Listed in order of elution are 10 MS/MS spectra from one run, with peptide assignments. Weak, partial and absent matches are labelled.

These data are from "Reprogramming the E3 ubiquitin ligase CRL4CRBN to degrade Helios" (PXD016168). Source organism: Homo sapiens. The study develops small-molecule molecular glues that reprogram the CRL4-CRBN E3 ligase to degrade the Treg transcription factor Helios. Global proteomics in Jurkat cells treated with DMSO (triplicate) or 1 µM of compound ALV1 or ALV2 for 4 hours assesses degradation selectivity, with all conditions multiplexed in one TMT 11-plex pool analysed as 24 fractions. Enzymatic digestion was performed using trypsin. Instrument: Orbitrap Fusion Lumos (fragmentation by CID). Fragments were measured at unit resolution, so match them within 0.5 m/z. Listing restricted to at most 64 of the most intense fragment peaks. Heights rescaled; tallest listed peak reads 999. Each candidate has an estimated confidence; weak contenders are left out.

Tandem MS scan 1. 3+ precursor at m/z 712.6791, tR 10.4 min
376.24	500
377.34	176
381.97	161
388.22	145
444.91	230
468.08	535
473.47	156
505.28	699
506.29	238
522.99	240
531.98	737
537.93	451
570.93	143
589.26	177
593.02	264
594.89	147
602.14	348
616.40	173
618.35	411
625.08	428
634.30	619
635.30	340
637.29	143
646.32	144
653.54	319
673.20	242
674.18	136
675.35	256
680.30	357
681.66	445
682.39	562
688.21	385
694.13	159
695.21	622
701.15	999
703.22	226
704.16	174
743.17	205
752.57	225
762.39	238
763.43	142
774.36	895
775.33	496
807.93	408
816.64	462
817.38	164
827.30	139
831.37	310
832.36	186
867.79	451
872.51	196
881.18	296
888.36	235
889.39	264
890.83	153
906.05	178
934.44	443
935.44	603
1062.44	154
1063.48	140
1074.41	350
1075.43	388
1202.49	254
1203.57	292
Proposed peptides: {"[TMT6plex]-SAGGSGGAGGGEQN[Deamidated]GQEEK[TMT6plex]": "90%"}
Chemical formula: C79[13C]8H140N24[15N]2O36; Error: +1.0 ppm; Share of listed intensity explained: 53%; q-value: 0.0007; Measured neutral mass: 2135.015 Da
Fragment annotation:
376.24: y1
377.34: y1 iso1
388.22: b2
444.91: b10++
473.47: b11++
505.28: y2
506.29: y2 iso1
531.98: y7++
537.93: b12++
589.26: b5
602.14: b13++
625.08: y9++
634.30: y3
635.30: y3 iso1
646.32: b6
653.54: y10++
675.35: a7
681.66: y11++
688.21: b15++
703.22: b7
762.39: y4
763.43: y4 iso1
774.36: b8 or y14++
816.64: b17++
831.37: b9
832.36: b9 iso1
881.18: b18++
888.36: b10
934.44: y6
1062.44: y7
1074.41: b12
1202.49: b13

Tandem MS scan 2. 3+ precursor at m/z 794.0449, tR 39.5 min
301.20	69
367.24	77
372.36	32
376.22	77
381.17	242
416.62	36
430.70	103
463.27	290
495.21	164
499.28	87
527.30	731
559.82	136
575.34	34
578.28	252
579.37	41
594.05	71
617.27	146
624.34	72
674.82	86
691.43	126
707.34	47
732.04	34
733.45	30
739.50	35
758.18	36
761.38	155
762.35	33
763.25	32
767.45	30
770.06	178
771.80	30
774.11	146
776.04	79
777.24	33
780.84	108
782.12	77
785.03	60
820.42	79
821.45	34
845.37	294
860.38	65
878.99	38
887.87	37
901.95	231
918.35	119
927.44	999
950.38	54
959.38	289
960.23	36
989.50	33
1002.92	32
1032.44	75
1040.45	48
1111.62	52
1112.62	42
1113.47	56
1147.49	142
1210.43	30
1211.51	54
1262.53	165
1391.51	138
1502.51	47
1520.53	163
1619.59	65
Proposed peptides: {"[TMT6plex]-APEPHVEEDDDD[Dehydrated]ELDSK[TMT6plex]": "50%", "[TMT6plex]-APEPHVEEDDD[Dehydrated]DELDSK[TMT6plex]": "40%"}
The peaks do not settle the modification site.
Measured neutral mass: 2379.113 Da
Fragment annotation under the best match:
301.20: b1
376.22: y1
381.17: b5++ or b2-NH3
430.70: b6++
463.27: y2
495.21: b7++
499.28: a3
527.30: b3
559.82: b8++
578.28: y3
579.37: y3 iso1
617.27: b9++
624.34: b4
674.82: b10++
691.43: y4
761.38: b5
762.35: b5 iso1
771.80: b12-H2O++
780.84: b12++
820.42: y5
821.45: y5 iso1
845.37: b13++
860.38: b6
878.99: y13++
901.95: b14++
918.35: y14-H2O++
927.44: y14++
950.38: b15-H2O++
959.38: b15++
989.50: b7
1002.92: b16++
1032.44: y7
1040.45: y16++
1147.49: y8
1262.53: y9
1391.51: y10
1520.53: y11
1619.59: y12

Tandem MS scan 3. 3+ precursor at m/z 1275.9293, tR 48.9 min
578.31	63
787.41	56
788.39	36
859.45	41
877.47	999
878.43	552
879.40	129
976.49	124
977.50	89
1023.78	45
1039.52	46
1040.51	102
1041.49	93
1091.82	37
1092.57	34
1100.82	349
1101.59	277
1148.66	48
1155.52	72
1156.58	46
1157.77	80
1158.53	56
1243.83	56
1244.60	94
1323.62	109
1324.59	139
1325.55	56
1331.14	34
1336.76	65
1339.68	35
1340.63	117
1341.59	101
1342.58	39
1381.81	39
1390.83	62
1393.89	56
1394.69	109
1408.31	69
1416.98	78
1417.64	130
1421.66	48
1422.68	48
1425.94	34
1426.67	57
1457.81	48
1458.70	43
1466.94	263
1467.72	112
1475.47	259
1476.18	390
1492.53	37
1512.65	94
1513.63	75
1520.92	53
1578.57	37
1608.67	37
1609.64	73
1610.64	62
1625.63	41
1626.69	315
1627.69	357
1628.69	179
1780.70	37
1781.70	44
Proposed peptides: {"[TMT6plex]-NAEQN[Deamidated]GPVDGQGDNPGPQAAEQGTDTAVPSDSDK[TMT6plex]": "75%", "[TMT6plex]-N[Deamidated]AEQNGPVDGQGDNPGPQAAEQGTDTAVPSDSDK[TMT6plex]": "10%"}
The peaks do not settle the modification site.
Measured neutral mass: 3824.766 Da
Fragment annotation under the best match:
578.31: y3
787.41: b5
788.39: b5 iso1
859.45: y6-H2O
877.47: y6
878.43: y6 iso1
976.49: y7
977.50: y7 iso1
1023.78: y18++
1040.51: b8
1100.82: y20++
1155.52: b9
1156.58: b9 iso1
1157.77: y21++
1243.83: y23++
1323.62: b11-NH3
1339.68: b25++
1340.63: b11
1341.59: b11 iso1
1393.89: y26++
1421.66: y12
1422.68: y12 iso1
1475.47: b28++
1512.65: b13
1513.63: b13 iso1
1608.67: b14-H2O
1609.64: b14-NH3
1610.64: b14-NH3 iso1
1626.69: b14
1627.69: b14 iso1
1780.70: b16
1781.70: b16 iso1

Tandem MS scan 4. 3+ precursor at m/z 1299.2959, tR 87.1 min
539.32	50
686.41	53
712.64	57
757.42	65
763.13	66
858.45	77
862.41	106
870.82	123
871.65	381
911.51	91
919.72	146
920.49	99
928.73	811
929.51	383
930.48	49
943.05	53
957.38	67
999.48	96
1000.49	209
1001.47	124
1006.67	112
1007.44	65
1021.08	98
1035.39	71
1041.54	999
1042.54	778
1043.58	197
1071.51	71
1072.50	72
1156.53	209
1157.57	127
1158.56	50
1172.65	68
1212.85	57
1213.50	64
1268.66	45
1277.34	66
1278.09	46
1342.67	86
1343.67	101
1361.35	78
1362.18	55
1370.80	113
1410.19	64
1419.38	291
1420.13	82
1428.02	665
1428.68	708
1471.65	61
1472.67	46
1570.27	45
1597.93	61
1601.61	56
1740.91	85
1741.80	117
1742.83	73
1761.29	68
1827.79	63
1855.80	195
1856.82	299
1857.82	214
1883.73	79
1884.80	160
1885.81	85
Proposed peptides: {"[TMT6plex]-QLSQATAAATNHTTDN[Deamidated]GVGPEEESVDPNQYYK[TMT6plex] selected as M+1": "90%"}
Chemical formula: C160[13C]8H258N42[15N]2O62; Share of listed intensity explained: 53%; Measured neutral mass: 3894.866 Da (M+1 peak)
Fragment annotation:
539.32: y2
686.41: b4
757.42: b5
858.45: b6
870.82: b15++ or y21+++
911.51: b7-H2O
919.72: b16-H2O++ or b16-NH3++
928.73: b16++
957.38: b17++
1000.49: b8
1001.47: b8 iso1
1006.67: b18++
1041.54: y6
1042.54: y6 iso1
1071.51: b9
1156.53: y7
1157.57: y7 iso1
1172.65: b10
1277.34: b23++
1342.67: y9
1428.02: b26++
1471.65: y10
1472.67: y10 iso1
1740.91: b15
1855.80: b16
1883.73: y14

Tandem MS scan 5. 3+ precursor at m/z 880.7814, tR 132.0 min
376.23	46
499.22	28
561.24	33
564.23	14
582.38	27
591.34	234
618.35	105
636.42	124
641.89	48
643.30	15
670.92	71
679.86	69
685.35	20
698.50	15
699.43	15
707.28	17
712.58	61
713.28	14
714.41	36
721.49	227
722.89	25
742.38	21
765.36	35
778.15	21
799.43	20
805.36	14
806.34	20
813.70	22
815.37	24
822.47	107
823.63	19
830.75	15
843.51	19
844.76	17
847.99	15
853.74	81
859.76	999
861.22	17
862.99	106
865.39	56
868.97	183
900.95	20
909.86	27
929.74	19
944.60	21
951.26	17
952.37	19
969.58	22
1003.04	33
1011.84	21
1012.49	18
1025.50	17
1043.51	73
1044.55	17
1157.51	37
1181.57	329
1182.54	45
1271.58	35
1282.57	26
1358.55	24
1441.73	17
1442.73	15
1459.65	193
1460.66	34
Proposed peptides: {"[TMT6plex]-IGGDAAT[Formyl]TVNNSTPDFGFGGQK[TMT6plex]": "45%", "[TMT6plex]-IGGDAATT[Formyl]VNNSTPDFGFGGQK[TMT6plex]": "45%"}
The peaks do not settle the modification site.
Measured neutral mass: 2639.322 Da
Fragment annotation under the best match:
376.23: y1
561.24: y3
591.34: y9++
618.35: y4
636.42: b11++
641.89: y10++
670.92: b12-H2O++
679.86: b12++
685.35: y11++
714.41: b6
721.49: b13-H2O++
742.38: y12++
765.36: y5
815.37: a7
822.47: y6
823.63: y6 iso1
909.86: b16++
969.58: y7
1003.04: b18-H2O++
1043.51: b9
1044.55: b9 iso1
1157.51: b10
1181.57: y9
1182.54: y9 iso1
1271.58: b11
1282.57: y10
1358.55: b12
1459.65: b13
1460.66: b13 iso1

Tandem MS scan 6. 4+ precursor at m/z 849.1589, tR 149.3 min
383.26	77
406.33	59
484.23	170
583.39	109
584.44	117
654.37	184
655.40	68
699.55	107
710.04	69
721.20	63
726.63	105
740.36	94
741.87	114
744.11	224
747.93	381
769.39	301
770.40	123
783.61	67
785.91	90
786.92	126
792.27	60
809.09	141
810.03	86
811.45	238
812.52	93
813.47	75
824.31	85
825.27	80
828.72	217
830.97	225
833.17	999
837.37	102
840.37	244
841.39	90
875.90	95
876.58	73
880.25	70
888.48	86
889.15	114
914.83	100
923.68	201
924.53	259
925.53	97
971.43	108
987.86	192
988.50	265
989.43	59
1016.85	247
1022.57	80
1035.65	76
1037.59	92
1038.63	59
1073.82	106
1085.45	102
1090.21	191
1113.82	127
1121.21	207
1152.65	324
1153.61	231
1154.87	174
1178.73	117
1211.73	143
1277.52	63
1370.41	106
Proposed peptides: {"[TMT6plex]-FLSYALIDPTHEGTAEGM[Oxidation]ENMADAVTHAR selected as M+1": "99%"}
Chemical formula: C143[13C]4H227N38[15N]O49S2; Share of listed intensity explained: 60%; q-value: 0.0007; Measured neutral mass: 3392.606 Da (M+1 peak)
Fragment annotation:
383.26: y3
406.33: b5++
484.23: y4
583.39: y5
654.37: y6
655.40: y6 iso1
710.04: y13++
740.36: b4
747.93: y21+++
769.39: y7
770.40: y7 iso1
809.09: b12++
811.45: b5
812.52: b5 iso1
837.37: b13++
840.37: y8
841.39: y8 iso1
889.15: y17++
923.68: b15++
924.53: b6
925.53: b6 iso1
971.43: y9
988.50: b16++
1016.85: b17++
1037.59: b7
1038.63: b7 iso1
1073.82: b28+++
1085.45: y10
1090.21: b18++
1121.21: y21++
1152.65: b8
1153.61: b8 iso1
1154.87: b19++
1178.73: y22++
1211.73: b20++
1370.41: b23++

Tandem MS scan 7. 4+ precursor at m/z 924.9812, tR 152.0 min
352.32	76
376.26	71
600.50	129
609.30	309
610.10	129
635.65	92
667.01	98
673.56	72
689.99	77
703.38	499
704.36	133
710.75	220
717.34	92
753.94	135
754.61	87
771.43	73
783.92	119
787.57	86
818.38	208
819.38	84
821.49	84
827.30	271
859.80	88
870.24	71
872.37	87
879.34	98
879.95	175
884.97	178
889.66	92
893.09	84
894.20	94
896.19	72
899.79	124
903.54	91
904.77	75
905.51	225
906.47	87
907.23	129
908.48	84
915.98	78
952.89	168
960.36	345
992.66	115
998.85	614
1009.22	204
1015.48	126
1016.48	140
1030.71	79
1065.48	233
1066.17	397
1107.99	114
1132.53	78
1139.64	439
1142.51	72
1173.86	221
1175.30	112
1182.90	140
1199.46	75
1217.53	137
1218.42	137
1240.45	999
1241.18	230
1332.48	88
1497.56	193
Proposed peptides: {"[TMT6plex]-LVHTTAIEHFQPNADLLFSDPSQSDPETK[TMT6plex] selected as M+1": "85%", "[TMT6plex]-LVHTTAIEHFQPN[Deamidated]ADLLFSDPSQSDPETK[TMT6plex]": "10%"}
Either deamidation, or the instrument picked a heavier isotope.
Chemical formula: C159[13C]8H257N39[15N]2O53; Share of listed intensity explained: 58%; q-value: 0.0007; Measured neutral mass: 3695.896 Da (M+1 peak)
Fragment annotation under the best match:
352.32: y4++
376.26: y1
609.30: y9++
689.99: b10++
703.38: y4
704.36: y4 iso1
710.75: b17+++ or y11++
753.94: b11++ or b18-H2O+++
783.92: y12++
818.38: y5
819.38: y5 iso1
827.30: b20+++
859.80: b13++ or b21+++
905.51: y6
906.47: y6 iso1
952.89: b15++
960.36: b24+++
998.85: b25+++
1009.22: b16++
1015.48: y7-H2O
1016.48: y7-NH3
1065.48: b17++
1182.90: b19++
1199.46: y9-H2O
1217.53: y9
1240.45: b20++
1332.48: y10 or b22++
1497.56: b25++

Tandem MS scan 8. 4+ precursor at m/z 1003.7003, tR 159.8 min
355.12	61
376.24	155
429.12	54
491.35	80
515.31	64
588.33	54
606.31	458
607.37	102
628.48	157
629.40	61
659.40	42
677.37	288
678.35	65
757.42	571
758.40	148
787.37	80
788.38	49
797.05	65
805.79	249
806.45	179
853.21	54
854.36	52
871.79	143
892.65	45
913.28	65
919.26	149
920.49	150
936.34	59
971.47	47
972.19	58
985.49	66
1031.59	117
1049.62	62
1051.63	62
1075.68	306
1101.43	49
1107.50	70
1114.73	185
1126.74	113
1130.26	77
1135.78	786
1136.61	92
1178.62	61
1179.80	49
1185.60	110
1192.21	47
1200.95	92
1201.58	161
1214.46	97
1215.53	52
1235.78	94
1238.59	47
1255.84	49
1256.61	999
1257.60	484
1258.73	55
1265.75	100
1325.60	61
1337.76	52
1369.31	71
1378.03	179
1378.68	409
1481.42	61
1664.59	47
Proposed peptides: {"[TMT6plex]-EGVIEPDTDAPQEMGDENAEITEEMMDQAN[Deamidated]DK[TMT6plex] selected as M+1": "90%"}
Chemical formula: C158[13C]8H262N38[15N]2O68S3; Share of listed intensity explained: 65%; Measured neutral mass: 4010.772 Da (M+1 peak)
Fragment annotation:
376.24: y1
491.35: y2
515.31: b3
588.33: y3-H2O
606.31: y3
607.37: y3 iso1
628.48: b4
629.40: b4 iso1
659.40: y4-H2O
677.37: y4
678.35: y4 iso1
757.42: b5
758.40: b5 iso1
787.37: y5-H2O
805.79: b13++
920.49: y6
1049.62: y16++
1051.63: y7
1114.73: b19++
1135.78: y18++
1185.60: b9
1200.95: y19++
1235.78: b21++
1238.59: b10-H2O
1256.61: b10
1257.60: b10 iso1
1265.75: y20++
1378.03: y22++

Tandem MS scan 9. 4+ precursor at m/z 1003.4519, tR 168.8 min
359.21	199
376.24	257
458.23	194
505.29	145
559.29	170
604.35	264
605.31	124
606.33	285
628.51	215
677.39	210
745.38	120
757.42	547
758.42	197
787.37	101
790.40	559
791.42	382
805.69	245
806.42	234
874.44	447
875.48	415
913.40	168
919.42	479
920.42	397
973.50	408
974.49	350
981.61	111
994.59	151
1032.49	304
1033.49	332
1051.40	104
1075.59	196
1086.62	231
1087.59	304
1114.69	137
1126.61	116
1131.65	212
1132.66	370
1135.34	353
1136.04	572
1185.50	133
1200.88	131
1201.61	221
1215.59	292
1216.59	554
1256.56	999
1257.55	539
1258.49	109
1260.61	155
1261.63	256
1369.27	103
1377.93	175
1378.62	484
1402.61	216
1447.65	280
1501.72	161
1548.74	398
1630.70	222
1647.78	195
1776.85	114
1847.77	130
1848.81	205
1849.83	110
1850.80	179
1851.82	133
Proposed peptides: {"[TMT6plex]-EGVIEPDTDAPQEMGDENAEITEEMMDQAN[Deamidated]DK[TMT6plex]": "50%", "[TMT6plex]-EGVIEPDTDAPQEMGDENAEITEEMMDQANDK[TMT6plex] selected as M+1": "20%", "[TMT6plex]-EGVIEPDTDAPQEMGDEN[Deamidated]AEITEEMMDQANDK[TMT6plex]": "10%", "[TMT6plex]-EGVIEPDTDAPQEMGDENAEITEEMMDQ[Deamidated]ANDK[TMT6plex]": "5%"}
Measured neutral mass: 4009.778 Da
Fragment annotation under the best match:
359.21: b1
376.24: y1
606.33: y3
628.51: b4
677.39: y4
757.42: b5
758.42: b5 iso1
787.37: y5-H2O
920.42: y6
1033.49: y7-H2O
1051.40: y7
1114.69: b19++
1126.61: y18-H2O++
1135.34: y18++
1185.50: b9
1200.88: y19++
1256.56: b10
1257.55: b10 iso1
1369.27: y22-H2O++
1377.93: y22++

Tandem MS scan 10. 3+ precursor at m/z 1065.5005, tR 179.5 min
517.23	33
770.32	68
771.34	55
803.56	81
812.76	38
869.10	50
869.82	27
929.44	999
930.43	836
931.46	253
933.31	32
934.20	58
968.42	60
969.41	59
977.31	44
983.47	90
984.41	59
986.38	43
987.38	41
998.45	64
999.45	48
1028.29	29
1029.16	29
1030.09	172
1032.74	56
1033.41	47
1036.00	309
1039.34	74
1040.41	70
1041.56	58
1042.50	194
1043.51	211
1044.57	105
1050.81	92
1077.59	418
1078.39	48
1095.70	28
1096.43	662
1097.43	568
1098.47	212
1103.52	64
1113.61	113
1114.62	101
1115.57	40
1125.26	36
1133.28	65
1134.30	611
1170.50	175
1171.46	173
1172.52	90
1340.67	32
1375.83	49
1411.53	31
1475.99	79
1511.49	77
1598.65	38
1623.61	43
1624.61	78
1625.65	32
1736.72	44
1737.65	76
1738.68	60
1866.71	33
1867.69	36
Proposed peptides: {"[TMT6plex]-AEAES[Phospho]DALPDDTVIESEALPSDIAAEAR": "80%"}
Measured neutral mass: 3193.480 Da
Fragment annotation:
517.23: y5
869.10: b14++
929.44: y9
933.31: b15++
983.47: b7
984.41: b7 iso1
998.45: b8-H3PO4
999.45: b8-H3PO4 iso1
1042.50: y10
1096.43: b8
1097.43: b8 iso1
1113.61: y11
1114.62: y11 iso1
1623.61: b13
1736.72: b14